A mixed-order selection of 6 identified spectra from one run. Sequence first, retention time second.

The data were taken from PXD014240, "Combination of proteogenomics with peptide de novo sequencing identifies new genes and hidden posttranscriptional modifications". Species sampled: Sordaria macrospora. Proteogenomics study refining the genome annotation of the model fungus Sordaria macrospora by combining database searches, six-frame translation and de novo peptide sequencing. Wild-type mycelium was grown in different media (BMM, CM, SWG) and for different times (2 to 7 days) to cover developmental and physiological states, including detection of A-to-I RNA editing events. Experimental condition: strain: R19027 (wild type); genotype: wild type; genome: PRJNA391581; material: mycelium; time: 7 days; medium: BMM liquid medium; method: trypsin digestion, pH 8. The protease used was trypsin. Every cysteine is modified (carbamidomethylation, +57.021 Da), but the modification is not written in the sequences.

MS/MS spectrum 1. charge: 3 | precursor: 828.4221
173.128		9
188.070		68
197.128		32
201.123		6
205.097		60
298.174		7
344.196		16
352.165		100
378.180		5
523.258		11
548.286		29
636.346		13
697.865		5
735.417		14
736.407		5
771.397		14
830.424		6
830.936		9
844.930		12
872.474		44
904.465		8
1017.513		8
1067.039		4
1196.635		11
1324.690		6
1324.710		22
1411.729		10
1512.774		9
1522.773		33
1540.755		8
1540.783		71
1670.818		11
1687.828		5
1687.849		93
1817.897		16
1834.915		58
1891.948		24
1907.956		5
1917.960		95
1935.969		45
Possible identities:
- TVANHIVHPNLQSEFFTPVFW: 99%
What each peak is: y2 at 352.165, b17-H2O at 1917.960, b15 at 1687.849, b14 at 1540.783, y1 at 205.097, b16 at 1834.915, b17 at 1935.969, b8 at 872.474, b14-H2O at 1522.773, internal-PV at 197.128, y4 at 548.286, b12 at 1324.710, internal-PVF at 344.196, b16-NH3 at 1817.897, b7 at 735.417, b6 at 636.346, b15-NH3 at 1670.818, b5 at 523.258, b13 at 1411.729, a2 at 173.128, internal-TPV at 298.174, b2 at 201.123, b13-NH3++ at 697.865
Retention time: 85.9 min

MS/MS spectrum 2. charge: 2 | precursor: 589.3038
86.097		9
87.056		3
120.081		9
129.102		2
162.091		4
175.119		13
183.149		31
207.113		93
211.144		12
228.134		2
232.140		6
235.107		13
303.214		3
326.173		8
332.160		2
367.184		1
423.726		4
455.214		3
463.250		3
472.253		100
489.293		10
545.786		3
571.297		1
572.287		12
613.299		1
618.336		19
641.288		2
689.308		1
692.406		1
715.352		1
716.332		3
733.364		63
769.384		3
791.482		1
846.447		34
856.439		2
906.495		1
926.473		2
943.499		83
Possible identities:
- SFPLDEWKR: 99%
What each peak is: y7++ at 472.253, a2 at 207.113, y7 at 943.499, y5 at 733.364, y6 at 846.447, internal-PL-CO at 183.149, y4 at 618.336, y1 at 175.119, b2 at 235.107, internal-PL at 211.144, y3 at 489.293, Imm-F at 120.081, Imm-L/I at 86.097, internal-PLD at 326.173, y6++ at 423.726, y8++ at 545.786, internal-PLDE at 455.214, y2 at 303.214, internal-PLDEWK at 769.384, y7-H2O++ at 463.250, y5-NH3 at 716.332, b3 at 332.160, y7-NH3 at 926.473, internal-PLDEW at 641.288, y5++ at 367.184, b6 at 689.308, y5-H2O at 715.352
Retention time: 42.9 min

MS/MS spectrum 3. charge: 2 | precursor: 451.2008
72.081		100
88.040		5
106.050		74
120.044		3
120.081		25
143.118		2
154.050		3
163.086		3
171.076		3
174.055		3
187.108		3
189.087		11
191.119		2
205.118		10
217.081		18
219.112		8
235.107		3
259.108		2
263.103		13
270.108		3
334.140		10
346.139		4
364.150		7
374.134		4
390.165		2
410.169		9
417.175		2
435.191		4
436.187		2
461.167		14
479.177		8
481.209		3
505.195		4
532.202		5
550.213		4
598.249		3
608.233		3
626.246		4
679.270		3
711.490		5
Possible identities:
- SEFDFAVS: 99%
What each peak is: Imm-V at 72.081, y1 at 106.050, Imm-F at 120.081, b2 at 217.081, b4-H2O at 461.167, internal-FD at 263.103, a2 at 189.087, y2 at 205.118, internal-DFA at 334.140, internal-FDF at 410.169, b4 at 479.177, internal-FA at 219.112, b3 at 364.150, y1-H2O at 88.040, b5 at 626.246, b3-H2O at 346.139, b6-H2O at 679.270, internal-FD-CO at 235.107, a5 at 598.249, internal-FDFA at 481.209, b5-H2O at 608.233, y2-H2O at 187.108, internal-FA-CO at 191.119
Retention time: 63.3 min

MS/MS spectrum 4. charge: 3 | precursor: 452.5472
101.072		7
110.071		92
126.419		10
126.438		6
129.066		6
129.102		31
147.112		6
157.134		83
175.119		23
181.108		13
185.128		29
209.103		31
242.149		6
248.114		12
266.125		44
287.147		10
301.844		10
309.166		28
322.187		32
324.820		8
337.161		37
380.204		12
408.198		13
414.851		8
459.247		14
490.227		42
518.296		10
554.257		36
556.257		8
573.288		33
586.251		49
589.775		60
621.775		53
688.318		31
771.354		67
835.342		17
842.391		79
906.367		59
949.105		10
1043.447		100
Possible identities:
- LAGAHAM[+15.9949]DNHFR: 99%
What each peak is: y8 at 1043.447, Imm-H at 110.071, a2 at 157.134, y7-CH4SO at 842.391, y6-CH4SO at 771.354, y11-CH4SO++ at 589.775, y11++ at 621.775, y10++ at 586.251, internal-GAH at 266.125, internal-AGAH at 337.161, y10-CH4SO++ at 554.257, y4 at 573.288, y2 at 322.187, y5 at 688.318, internal-AH at 209.103, b2 at 185.128, y1 at 175.119, y6 at 835.342, y3 at 459.247, internal-AH-CO at 181.108, y4++ at 287.147, y4-NH3 at 556.257, y11+++ at 414.851, internal-AG-CO at 101.072, b3 at 242.149, internal-AG at 129.066
Retention time: 4.4 min

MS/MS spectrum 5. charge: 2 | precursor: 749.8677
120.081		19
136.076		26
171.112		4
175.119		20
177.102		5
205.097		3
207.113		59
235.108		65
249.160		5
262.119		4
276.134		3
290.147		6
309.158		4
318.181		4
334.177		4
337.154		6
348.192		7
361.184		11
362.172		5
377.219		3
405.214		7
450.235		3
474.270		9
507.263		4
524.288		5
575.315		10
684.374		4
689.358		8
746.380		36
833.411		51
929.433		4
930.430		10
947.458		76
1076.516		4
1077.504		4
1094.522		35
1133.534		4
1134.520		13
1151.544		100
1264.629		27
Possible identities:
- AYLGFNSGNTLADR: 99%
What each peak is: y11 at 1151.544, y9 at 947.458, b2 at 235.108, a2 at 207.113, y8 at 833.411, y7 at 746.380, y10 at 1094.522, y12 at 1264.629, Imm-Y at 136.076, y1 at 175.119, Imm-F at 120.081, y11-NH3 at 1134.520, y3 at 361.184, y9-NH3 at 930.430, y5 at 575.315, y4 at 474.270, y6 at 689.358, b4 at 405.214, b3 at 348.192, y2 at 290.147, internal-GF-CO at 177.102, internal-FN at 262.119, internal-YLG at 334.177, y10-NH3 at 1077.504, internal-LGF at 318.181, y10-H2O at 1076.516, internal-LG at 171.112, y11-H2O at 1133.534, a4 at 377.219, internal-GF at 205.097
Retention time: 47.1 min

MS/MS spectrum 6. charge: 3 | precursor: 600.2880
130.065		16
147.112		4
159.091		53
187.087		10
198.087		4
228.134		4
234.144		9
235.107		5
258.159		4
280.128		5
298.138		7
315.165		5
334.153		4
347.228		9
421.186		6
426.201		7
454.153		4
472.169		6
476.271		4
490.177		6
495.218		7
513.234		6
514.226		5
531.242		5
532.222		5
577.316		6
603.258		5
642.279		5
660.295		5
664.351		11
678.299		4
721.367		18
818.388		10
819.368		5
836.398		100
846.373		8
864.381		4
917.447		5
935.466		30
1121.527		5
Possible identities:
- ESVQSFWVN[+0.9840]GSTEISK: 99%
What each peak is: y8 at 836.398, Imm-W at 159.091, y9 at 935.466, y7 at 721.367, y6 at 664.351, y8-H2O at 818.388, y3 at 347.228, y2 at 234.144, b7-H2O at 846.373, b4-H2O at 426.201, b3-H2O at 298.138, b5-H2O at 513.234, y5 at 577.316, internal-SFW at 421.186, internal-SVQ at 315.165, b5 at 531.242, y9-H2O at 917.447, y8-NH3 at 819.368, internal-SF at 235.107, b6-H2O at 660.295, b7 at 864.381, b6 at 678.299, internal-FW at 334.153, y1 at 147.112, y4 at 476.271, internal-VQ at 228.134
Retention time: 62.4 min